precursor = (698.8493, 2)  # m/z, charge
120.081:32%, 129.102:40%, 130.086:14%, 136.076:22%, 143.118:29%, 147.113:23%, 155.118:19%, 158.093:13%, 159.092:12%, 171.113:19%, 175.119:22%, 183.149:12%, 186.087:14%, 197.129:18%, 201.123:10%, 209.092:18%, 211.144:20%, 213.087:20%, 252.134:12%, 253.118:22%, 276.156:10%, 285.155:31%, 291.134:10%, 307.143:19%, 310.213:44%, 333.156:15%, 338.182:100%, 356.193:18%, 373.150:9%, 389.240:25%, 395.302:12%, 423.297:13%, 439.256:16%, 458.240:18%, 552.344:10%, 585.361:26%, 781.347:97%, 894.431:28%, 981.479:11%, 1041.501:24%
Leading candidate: GLNAFLPSSGDYR
ID confidence: 99%
Other contenders: none
Chemical formula: C62H93N17O20 | Monoisotopic mass: 1395.6783 Da | Precursor error: +4.1 ppm | Share of listed intensity explained: 53% | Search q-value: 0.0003 | Protein: Uncharacterized protein (TDE_2376, Q73K46) | Residues: 61-73 | Measured neutral mass: 1395.684 Da
Labelled peaks: [(120.081, "Imm-F"), (136.076, "Imm-Y"), (143.118, "a2"), (158.093, "y1-NH3"), (171.113, "b2"), (175.119, "y1"), (183.149, "internal-LP-CO"), (186.087, "internal-NA"), (211.144, "internal-LP"), (285.155, "b3"), (333.156, "internal-NAF"), (338.182, "y2"), (356.193, "b4"), (781.347, "y7"), (894.431, "y8"), (1041.501, "y9")]

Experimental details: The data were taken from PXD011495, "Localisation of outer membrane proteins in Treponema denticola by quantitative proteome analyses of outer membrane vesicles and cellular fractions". The analysed material came from Treponema denticola ATCC 35405. Conditions of this sample: strain: ATCC 35405. The digest was prepared with trypsin. Measurements were performed with Q Exactive as the instrument.